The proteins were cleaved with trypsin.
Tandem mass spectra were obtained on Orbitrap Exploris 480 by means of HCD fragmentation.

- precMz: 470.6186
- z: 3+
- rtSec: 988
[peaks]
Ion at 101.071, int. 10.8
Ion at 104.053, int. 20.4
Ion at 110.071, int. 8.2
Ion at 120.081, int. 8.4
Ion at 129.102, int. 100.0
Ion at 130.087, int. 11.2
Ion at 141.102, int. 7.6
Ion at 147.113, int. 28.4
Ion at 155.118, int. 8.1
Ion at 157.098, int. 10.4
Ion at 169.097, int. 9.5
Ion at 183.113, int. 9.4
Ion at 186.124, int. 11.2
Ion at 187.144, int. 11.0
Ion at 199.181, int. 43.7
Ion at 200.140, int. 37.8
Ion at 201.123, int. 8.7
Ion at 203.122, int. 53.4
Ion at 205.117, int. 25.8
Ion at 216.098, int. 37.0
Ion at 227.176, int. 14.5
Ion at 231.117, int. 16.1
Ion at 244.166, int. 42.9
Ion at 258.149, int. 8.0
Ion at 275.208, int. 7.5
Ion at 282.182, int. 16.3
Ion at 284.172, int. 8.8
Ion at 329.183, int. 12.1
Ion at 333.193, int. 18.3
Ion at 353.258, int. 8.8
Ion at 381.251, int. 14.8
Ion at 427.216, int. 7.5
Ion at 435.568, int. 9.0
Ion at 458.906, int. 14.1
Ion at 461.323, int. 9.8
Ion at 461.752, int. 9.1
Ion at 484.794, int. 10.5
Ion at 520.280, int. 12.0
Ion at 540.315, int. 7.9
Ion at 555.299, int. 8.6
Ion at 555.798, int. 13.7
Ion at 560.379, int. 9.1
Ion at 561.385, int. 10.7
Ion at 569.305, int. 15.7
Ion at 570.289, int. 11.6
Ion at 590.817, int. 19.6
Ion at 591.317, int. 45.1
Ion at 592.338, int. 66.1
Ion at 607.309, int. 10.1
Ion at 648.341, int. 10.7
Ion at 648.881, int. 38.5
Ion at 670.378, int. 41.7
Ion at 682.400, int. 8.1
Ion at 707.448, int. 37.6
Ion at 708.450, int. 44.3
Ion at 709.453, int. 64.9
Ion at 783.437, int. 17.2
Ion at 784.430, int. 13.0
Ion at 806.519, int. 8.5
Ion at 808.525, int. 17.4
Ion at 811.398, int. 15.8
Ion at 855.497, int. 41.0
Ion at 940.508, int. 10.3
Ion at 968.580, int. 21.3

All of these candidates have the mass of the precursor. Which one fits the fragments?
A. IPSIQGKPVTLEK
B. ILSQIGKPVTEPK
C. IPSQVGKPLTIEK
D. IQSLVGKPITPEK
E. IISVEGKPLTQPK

Choice B (ILSQIGKPVTEPK). Counting the matched b and y ions gives 2 for A, 9 for B, 2 for C, 5 for D and 5 for E.

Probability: 99%
Peak labels: Q immonium (101.07), y1-H2O (129.10), y1-NH3 (130.09), y1 (147.11), a2 (199.18), b2 (227.18), y2 (244.17), LSQ internal (329.18), PVTE internal (427.22), y9 2+ (484.79), y10-NH3 2+ (540.32), y11 2+ (592.34), y12 2+ (648.88), y6 (670.38), y8 (855.50), y9 (968.58)